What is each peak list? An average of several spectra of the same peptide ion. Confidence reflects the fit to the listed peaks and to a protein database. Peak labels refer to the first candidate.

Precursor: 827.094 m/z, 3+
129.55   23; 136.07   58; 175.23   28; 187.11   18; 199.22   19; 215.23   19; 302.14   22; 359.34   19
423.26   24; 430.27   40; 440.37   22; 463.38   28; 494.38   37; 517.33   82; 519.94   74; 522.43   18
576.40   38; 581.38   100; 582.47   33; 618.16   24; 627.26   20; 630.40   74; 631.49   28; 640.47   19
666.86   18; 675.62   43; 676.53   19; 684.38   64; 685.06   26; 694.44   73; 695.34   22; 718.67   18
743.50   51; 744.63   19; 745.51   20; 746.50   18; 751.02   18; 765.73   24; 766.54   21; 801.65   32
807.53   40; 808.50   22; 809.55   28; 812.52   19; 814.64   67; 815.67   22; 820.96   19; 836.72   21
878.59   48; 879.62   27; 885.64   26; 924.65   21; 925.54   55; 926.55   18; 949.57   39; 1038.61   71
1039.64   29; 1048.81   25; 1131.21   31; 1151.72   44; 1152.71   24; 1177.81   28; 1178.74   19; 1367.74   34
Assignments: 136.07 = imm. Y, 175.23 = y1+, 423.26 = y3+, 430.27 = b4-H2O+, 463.38 = b8++, 494.38 = y4+, 519.94 = b9++, 576.40 = b10++, 581.38 = y5+, 582.47 = y5+ isotope, 618.16 = b11-H2O++, 627.26 = b11++, 640.47 = y17+++, 675.62 = b12-H2O++, 684.38 = b12++, 694.44 = y6+, 695.34 = y6+ isotope, 801.65 = b14++, 807.53 = y7+, 808.50 = y7+ isotope, 812.52 = b7+, 878.59 = y8+, 879.62 = y8+ isotope, 925.54 = b8+, 926.55 = b8+ isotope, 949.57 = y9+, 1038.61 = b9+, 1039.64 = b9+ isotope, 1151.72 = b10+, 1152.71 = b10+ isotope, 1367.74 = b12+
Candidate: M(+15.99)QTANHLLLITDYAALLSATM(+15.99)R (99%)
Modified residues: oxidation on M1 and oxidation on M21
Monoisotopic mass: 2478.2611 Da
Share of listed intensity explained: 58%
Cleavages seen: 15 of 21
Residues the ladder does not order: M1-N5, H6-L7, T20-M21

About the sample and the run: Sample from Zea mays. MS2 fragmentation method: HCD. Fragments were measured at unit resolution, so match them within 0.5 m/z.